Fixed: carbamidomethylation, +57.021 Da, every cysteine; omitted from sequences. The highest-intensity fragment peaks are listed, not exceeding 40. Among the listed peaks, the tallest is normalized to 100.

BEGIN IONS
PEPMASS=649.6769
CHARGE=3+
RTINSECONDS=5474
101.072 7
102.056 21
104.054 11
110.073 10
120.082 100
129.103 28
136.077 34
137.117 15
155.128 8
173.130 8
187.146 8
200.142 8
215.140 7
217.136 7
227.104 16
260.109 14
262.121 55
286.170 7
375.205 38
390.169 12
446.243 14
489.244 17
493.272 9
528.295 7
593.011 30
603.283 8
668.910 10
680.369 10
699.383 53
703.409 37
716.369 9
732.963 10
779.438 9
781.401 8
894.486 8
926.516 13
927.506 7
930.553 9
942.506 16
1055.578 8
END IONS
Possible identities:
#1 (carb)-AFLASPEYVNLPINGNGK (prob. 90%)
Elemental formula: C88H135N23O27; Precursor error: +9.8 ppm; Matched intensity: 59%; Cleavages seen: 6 of 17; From protein: Glutathione S-transferase P (GSTP1, P09211)
Assignments:
102.06  immonium E
120.08  immonium F
129.10  y1-H2O
136.08  immonium Y
227.10  internal PE
262.12  b2
375.21  b3
390.17  internal PEY
446.24  b4
489.24  y5
603.28  internal PEYVN
699.38  y7
716.37  internal PEYVNL
926.52  y9

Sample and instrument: Sample source (organism): Homo sapiens. Conditions of this sample: extract: whole proteome; method: triplex SILAC (light/medium/heavy), basic reversed-phase fractionation, Q Exactive; silac mix: light DMSO, medium lenalidomide 1 uM, heavy lenalidomide 10 uM; fraction: 18. For digestion, trypsin was used. Note that fragmentation was by HCD.